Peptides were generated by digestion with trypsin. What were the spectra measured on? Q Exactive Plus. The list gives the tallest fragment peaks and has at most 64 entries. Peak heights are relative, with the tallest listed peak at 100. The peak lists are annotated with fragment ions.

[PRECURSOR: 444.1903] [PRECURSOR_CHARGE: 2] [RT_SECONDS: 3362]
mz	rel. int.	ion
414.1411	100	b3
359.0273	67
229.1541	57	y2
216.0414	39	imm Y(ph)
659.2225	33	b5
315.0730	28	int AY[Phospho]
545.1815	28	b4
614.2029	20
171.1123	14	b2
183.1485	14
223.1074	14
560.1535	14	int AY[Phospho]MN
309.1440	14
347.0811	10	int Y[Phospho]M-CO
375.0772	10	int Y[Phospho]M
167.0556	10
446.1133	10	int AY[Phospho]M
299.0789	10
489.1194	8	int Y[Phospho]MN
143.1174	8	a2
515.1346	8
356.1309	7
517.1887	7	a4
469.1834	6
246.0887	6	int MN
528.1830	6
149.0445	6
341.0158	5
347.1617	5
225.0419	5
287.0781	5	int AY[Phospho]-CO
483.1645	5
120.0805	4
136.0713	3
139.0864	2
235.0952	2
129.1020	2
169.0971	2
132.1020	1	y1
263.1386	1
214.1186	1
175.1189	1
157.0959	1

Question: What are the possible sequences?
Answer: VAY[Phospho]MNPI
ID confidence: very high, 98%

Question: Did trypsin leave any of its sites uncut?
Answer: The peptide contains none.